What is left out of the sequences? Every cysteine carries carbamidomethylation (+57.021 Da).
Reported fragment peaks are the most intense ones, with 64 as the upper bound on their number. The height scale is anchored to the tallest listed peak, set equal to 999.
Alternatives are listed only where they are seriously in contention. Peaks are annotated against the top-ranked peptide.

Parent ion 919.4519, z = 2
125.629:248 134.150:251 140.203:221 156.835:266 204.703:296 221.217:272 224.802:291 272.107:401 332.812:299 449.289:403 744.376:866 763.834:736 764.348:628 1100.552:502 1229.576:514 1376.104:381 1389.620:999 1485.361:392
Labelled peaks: 449.289 is b4, 744.376 is y6, 763.834 is y12 2+, 1100.552 is y9, 1229.576 is y10, 1389.620 is y11
Shortlist:
1. LVVHCEQLDAQNQQR - good, 90%
PTMs: only the fixed ones; Calculated monoisotopic mass: 1836.8901 Da; Matched intensity: 50%; Backbone bonds with an ion: 5 of 14; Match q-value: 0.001; Source protein: Nucleolar pre-ribosomal-associated protein 1 (URB1, O60287); Order taken from the database: L1-V3, Q7-D9, A10-R15

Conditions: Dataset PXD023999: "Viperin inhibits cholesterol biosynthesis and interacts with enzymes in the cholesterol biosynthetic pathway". Source organism: Homo sapiens. The study asks how the antiviral protein viperin affects cholesterol biosynthesis and which proteins it binds. FLAG-tagged viperin or empty vector was expressed in HEK293T cells, and anti-FLAG immunoprecipitates were analysed by label-free proteomics in triplicate to define the viperin interactome. Sample conditions: strain: HEK293T; material: cells; genotype: 3x-FLAG-viperin overexpression; treatment: anti-FLAG pull-down; extract: anti-FLAG immunoprecipitation. Digestion of the proteins employed trypsin. MS/MS on Orbitrap Fusion, fragmentation by HCD.